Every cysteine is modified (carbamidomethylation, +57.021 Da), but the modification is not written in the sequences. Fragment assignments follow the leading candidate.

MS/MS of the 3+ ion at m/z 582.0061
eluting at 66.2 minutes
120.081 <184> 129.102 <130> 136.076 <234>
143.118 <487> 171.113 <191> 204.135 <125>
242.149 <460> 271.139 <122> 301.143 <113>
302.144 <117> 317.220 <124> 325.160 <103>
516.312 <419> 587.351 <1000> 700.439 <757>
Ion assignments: 587.351 -> y6 | 700.439 -> y7 | 143.118 -> a2 | 242.149 -> b3 | 516.312 -> y5 | 136.076 -> immonium Y | 171.113 -> b2 | 129.102 -> y1-H2O | 204.135 -> y2 | 317.220 -> y3 | 271.139 -> int AAQ
Proposed sequence: GLALLNGEYLLAAQLGK (90%)
Mods: none
Calculated mass: 1742.9931 Da
Intensity explained: 89%
Backbone bonds with an ion: 7 of 16
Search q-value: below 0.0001
Protein match: WD repeat-containing protein 18 (WDR18, Q9BV38)
Protein's organism: Homo sapiens
Neutral mass: 1742.996 Da
Stretches of unproven order: G1-L2, L4-L10, A13-Q14, G16-K17

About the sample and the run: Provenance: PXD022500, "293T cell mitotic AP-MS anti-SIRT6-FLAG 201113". Sample from Homo sapiens. Sample conditions: strain: HEK293T; material: cells; treatment: paclitaxel (mitotic arrest); time: mitosis; medium: DMEM with 10% fetal bovine serum; extract: anti-FLAG immunoprecipitation, in-gel digest. Digestion was done with trypsin. Instrument = Q Exactive HF; fragmentation = HCD.